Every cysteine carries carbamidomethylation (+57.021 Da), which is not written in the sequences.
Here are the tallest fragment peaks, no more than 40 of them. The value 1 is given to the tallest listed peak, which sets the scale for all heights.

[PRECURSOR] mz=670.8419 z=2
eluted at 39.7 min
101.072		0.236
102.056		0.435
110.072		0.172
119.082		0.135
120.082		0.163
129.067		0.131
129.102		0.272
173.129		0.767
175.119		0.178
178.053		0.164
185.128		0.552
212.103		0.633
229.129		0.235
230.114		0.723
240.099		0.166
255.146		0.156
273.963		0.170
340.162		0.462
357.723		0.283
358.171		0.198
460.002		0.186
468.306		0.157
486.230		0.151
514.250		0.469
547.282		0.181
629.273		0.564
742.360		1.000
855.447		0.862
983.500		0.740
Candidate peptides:
1. GATQQILDEAER[Label:13C(6)15N(4)] (99%)
PTMs: a heavy SILAC label on R12; Elemental formula: C48[13C]6H91N13[15N]4O22; Monoisotopic mass: 1339.6607 Da; Measured neutral mass: 1339.669 Da; Residues whose order the peaks leave open: G1-A2, E9-E11
Ion assignments:
101.072		0.236 = a2
102.056		0.435 = imm(E)
110.072		0.172 = ?
119.082		0.135 = ?
120.082		0.163 = ?
129.067		0.131 = b2
129.102		0.272 = ?
173.129		0.767 = ?
175.119		0.178 = ?
178.053		0.164 = ?
185.128		0.552 = y1
212.103		0.633 = b3-H2O
229.129		0.235 = ?
230.114		0.723 = b3
240.099		0.166 = ?
255.146		0.156 = ?
273.963		0.170 = ?
340.162		0.462 = b4-H2O
357.723		0.283 = ?
358.171		0.198 = b4
460.002		0.186 = ?
468.306		0.157 = ?
486.230		0.151 = b5
514.250		0.469 = y4
547.282		0.181 = y9-H2O²⁺
629.273		0.564 = y5
742.360		1.000 = y6
855.447		0.862 = y7
983.500		0.740 = y8

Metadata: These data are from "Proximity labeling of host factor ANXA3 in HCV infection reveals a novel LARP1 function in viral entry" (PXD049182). The sample: organism: Homo sapiens; hepatitis C virus; strain: Huh7.5; material: cell lysate streptavidin pull-down; extract: biotinylated proteins, streptavidin enrichment, in-gel trypsin digest. Peptides were generated by digestion with trypsin. The mass spectrometer used was Q Exactive, with HCD as the fragmentation method.